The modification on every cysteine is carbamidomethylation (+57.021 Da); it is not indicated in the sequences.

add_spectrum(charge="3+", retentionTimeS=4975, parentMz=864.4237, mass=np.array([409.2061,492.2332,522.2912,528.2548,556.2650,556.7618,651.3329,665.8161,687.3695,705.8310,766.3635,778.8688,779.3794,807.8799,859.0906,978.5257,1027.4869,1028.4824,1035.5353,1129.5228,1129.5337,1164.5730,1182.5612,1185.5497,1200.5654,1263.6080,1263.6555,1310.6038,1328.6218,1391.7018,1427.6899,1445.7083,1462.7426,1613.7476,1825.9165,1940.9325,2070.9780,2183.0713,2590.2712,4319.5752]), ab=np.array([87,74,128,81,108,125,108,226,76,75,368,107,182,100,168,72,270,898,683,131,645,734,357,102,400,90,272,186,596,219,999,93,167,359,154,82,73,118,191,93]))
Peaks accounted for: y3 409.21, y4 522.29, b10-H2O++ 556.27, b10-NH3++ 556.76, y5 651.33, b13-NH3++ 705.83, y6 766.36, b14++ 778.87, y8 978.53, b9 1028.48, y9 1035.54, b10 1129.52, y10 1164.57, b11-H2O 1182.56, b11 1200.57, y11 1263.66, b12-H2O 1310.60, b12 1328.62, y12 1391.70, b13 1427.69, y13-NH3 1445.71, y13 1462.74, b15 1613.75, b17 1825.92, b18 1940.93, b20 2183.07
Best candidate: HVLSANNEYTAQVEGLVDEIDFK
Match probability: 99%
Modified residues: none; Chemical formula: C114H175N29O40; Calculated mass: 2590.2551 Da; Mass error: -2.3 ppm; Backbone bonds with an ion: 11 of 22; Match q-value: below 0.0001; Measured neutral mass: 2590.249 Da

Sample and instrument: The biological material was derived from Adineta vaga. Conditions of this sample: material: whole animal soluble protein extract. Enzyme: trypsin. The instrument was timsTOF Pro.